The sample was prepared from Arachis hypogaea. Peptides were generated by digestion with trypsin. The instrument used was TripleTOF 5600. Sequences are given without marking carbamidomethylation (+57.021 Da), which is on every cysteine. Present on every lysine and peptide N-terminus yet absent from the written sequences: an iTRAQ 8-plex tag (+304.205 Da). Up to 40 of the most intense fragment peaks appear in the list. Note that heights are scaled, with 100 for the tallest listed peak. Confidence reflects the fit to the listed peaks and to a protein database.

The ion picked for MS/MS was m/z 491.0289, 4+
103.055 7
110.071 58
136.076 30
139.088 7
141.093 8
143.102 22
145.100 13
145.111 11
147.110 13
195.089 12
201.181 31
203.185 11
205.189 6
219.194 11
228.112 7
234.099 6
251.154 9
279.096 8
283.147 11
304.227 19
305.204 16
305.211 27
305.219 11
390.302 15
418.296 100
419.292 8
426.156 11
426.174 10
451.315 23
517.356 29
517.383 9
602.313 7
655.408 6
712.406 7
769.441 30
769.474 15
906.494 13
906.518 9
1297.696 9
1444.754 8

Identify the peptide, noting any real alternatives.
1. LVFYDLHGGGFK (prob. 99%)

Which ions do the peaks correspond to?
451.315 → y1
655.408 → y3
712.406 → y4
769.441 → y5
906.518 → y6
1297.696 → y9
1444.754 → y10
418.296 → b1
517.356 → b2
390.302 → a1
195.089 → internal HG
251.154 → internal LH
279.096 → internal YD
110.071 → imm. H
136.076 → imm. Y
305.211 → tag ion

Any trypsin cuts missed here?
Zero.

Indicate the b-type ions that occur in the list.
b1 and b2.